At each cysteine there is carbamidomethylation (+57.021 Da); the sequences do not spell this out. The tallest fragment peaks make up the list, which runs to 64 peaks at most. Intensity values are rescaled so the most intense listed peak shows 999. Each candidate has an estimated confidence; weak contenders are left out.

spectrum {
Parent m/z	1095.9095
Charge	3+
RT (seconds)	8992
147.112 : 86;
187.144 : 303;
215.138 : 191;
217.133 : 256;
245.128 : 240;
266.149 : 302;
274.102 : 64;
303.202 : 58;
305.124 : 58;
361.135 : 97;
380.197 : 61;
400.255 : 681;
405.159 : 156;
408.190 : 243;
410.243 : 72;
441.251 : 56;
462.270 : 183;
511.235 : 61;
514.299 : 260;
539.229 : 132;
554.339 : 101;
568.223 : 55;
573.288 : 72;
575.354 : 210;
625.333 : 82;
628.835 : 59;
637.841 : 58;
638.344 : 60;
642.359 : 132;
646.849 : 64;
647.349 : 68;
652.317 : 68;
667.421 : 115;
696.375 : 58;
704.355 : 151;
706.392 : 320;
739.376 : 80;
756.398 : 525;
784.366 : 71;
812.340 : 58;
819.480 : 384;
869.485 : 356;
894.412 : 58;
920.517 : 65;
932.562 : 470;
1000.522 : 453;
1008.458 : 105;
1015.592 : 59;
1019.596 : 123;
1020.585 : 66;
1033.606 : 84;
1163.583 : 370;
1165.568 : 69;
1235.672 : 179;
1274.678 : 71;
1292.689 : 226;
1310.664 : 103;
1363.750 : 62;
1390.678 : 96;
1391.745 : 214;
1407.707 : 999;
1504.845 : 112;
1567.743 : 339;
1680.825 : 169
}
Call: TLPPAPVLMLLSTDGVLCPFYMINQNPGVK
How sure: 0.99
Alternative assignments: -
PTMs: only the fixed ones; Calculated monoisotopic mass: 3284.7011 Da; Precursor mass error: +1.7 ppm; Matched intensity: 71%; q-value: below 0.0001; Protein's organism: Homo sapiens; Order not shown by the fragments: T1-L2, P3-M9, L11-V16, G28-V29
Peak annotations:
* 147.11 = y1 +K
* 303.20 = y3 +GV
* 400.26 = y4 +P
* 514.30 = y5 +N
* 642.36 = y6 +Q
* 756.40 = y7 +N
* 869.49 = y8 +I
* 1000.52 = y9 +M
* 1163.58 = y10 +Y
* 1310.66 = y11 +F
* 1407.71 = y12 +P
* 704.36 = y12++
* 1567.74 = y13 +C
* 784.37 = y13++
* 1680.83 = y14 +L
* 215.14 = b2 +TL
* 920.52 = b9
* 1033.61 = b10 +L
* 625.33 = y6-NH3
* 739.38 = y7-NH3
* 1390.68 = y12-NH3
* 462.27 = b5-H2O
* 1015.59 = b10-H2O
* 187.14 = a2
* 217.13 = internal-PF-CO
* 245.13 = internal-PF
* 266.15 = internal-PPA
* 274.10 = internal-TDG
* 361.14 = internal-STDG
* 405.16 = internal-CPF
* 408.19 = internal-PFY
* 441.25 = internal-PVLM
* 539.23 = internal-PFYM
* 554.34 = internal-PVLML
* 568.22 = internal-CPFY
* 575.35 = internal-PPAPVL
* 652.32 = internal-PFYMI
* 667.42 = internal-PVLMLL

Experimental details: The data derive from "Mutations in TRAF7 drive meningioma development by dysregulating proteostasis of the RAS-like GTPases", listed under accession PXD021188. Derived from Homo sapiens. Digest: trypsin. The measurements were made on Q Exactive HF.